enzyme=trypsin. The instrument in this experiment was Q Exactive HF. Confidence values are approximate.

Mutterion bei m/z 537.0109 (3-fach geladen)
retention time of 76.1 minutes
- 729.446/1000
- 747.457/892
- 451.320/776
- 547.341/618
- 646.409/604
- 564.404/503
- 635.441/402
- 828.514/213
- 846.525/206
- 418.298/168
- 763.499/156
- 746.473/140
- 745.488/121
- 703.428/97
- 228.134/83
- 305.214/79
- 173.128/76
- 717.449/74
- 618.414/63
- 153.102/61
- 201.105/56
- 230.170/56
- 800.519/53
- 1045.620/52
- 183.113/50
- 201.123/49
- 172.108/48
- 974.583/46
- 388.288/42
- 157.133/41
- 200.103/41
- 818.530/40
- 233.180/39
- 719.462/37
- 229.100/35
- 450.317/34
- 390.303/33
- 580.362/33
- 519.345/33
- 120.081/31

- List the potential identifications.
  [+304.2071]-LEVTVQALK[+304.2071]
Match confidence: confident
Lower-ranked matches: none

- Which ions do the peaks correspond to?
  y1 +K[+304.2071]	451.320
y2 +L	564.404
y3 +A	635.441
y4 +Q	763.499
b1 +[+304.2071]-L	418.298
b2 +E	547.341
b3 +V	646.409
b4 +T	747.457
b5 +V	846.525
b6 +Q	974.583
b7 +A	1045.620
y4-H2O	745.488
y4-NH3	746.473
b4-H2O	729.446
b5-H2O	828.514
a1	390.303
a2	519.345
a3	618.414
a4	719.462
a5	818.530
internal QA-CO	172.108
internal VT-CO	173.128
internal VT-H2O	183.113
internal QA	200.103
internal VT	201.123
internal VQ	228.134
cleaved tag	305.214